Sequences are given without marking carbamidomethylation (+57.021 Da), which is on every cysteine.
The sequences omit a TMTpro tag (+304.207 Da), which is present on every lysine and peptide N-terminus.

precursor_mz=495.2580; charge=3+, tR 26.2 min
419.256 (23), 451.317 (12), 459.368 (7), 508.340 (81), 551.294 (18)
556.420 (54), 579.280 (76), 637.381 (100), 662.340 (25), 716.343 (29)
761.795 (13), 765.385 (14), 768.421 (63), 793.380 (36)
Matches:
#1 NCHMEGK (prob. 0.99)
PTMs: only the fixed ones
Formula: C49[13C]14H104N14[15N]4O18S2
Mass error: -3.1 ppm
Matched intensity: 73%
Bond coverage: 6 of 6
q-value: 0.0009
Observed mass: 1482.752 Da
Stretches of unproven order: none
Peak assignments:
| m/z | ion |
|---|---|
| 451.317 | y1 |
| 508.340 | y2 |
| 637.381 | y3 |
| 768.421 | y4 |
| 419.256 | b1 |
| 579.280 | b2 |
| 716.343 | b3 |
| 551.294 | a2 |

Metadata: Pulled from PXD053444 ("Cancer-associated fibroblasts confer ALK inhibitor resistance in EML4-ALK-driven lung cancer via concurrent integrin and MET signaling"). Organism of origin: Homo sapiens. Sample conditions: run type: fraction series; extract: whole proteome (no phospho-enrichment); tmt channels: vehicle (DMSO) or ALK inhibitor (AL1), monoculture or coculture with fibroblasts, 4 replicates each; fraction: 12. enzyme=trypsin. Measurements were performed with Q Exactive as the instrument.